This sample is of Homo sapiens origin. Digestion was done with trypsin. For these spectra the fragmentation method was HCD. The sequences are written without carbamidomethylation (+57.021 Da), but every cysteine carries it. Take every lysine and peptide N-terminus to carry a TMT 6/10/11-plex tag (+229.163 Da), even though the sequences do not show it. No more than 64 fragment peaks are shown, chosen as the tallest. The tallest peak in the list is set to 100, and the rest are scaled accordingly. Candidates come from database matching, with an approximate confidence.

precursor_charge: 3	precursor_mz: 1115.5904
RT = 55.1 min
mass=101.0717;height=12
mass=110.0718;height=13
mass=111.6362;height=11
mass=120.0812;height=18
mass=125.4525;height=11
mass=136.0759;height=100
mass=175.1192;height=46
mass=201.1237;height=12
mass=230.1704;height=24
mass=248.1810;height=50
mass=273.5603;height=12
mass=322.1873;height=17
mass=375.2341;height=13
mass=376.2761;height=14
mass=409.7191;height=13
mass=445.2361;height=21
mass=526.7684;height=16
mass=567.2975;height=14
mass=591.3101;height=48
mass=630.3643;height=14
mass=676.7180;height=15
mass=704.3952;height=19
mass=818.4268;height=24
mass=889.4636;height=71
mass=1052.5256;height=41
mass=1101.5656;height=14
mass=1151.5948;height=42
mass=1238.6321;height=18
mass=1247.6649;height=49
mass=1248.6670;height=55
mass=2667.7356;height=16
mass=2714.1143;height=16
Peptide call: SIAEMGAYVSLLEYNNIEGMILLSELSR
Est. probability: 0.90
Modifications: only the fixed ones | Chemical formula: C145[13C]4H243N34[15N]O47S2 | Precursor mass error: +7.4 ppm | Intensity explained: 67% | Backbone bonds with an ion: 11 of 27 | Precursor neutral mass: 3343.749 Da | Residues the ladder does not order: S1-E4, M5-G6, L11-I17, E18-L22, S24-E25, L26-S27
Annotated peaks:
mass=101.0717;height=12 = unknown
mass=110.0718;height=13 = unknown
mass=111.6362;height=11 = unknown
mass=120.0812;height=18 = unknown
mass=125.4525;height=11 = unknown
mass=136.0759;height=100 = Imm-Y
mass=175.1192;height=46 = y1
mass=201.1237;height=12 = internal SL
mass=230.1704;height=24 = intact tag
mass=248.1810;height=50 = unknown
mass=273.5603;height=12 = unknown
mass=322.1873;height=17 = unknown
mass=375.2341;height=13 = y3
mass=376.2761;height=14 = unknown
mass=409.7191;height=13 = unknown
mass=445.2361;height=21 = unknown
mass=526.7684;height=16 = unknown
mass=567.2975;height=14 = unknown
mass=591.3101;height=48 = y5
mass=630.3643;height=14 = b4
mass=676.7180;height=15 = unknown
mass=704.3952;height=19 = y6
mass=818.4268;height=24 = b6
mass=889.4636;height=71 = b7
mass=1052.5256;height=41 = b8
mass=1101.5656;height=14 = unknown
mass=1151.5948;height=42 = b9
mass=1238.6321;height=18 = b10
mass=1247.6649;height=49 = y11
mass=1248.6670;height=55 = y11 M+1
mass=2667.7356;height=16 = unknown
mass=2714.1143;height=16 = unknown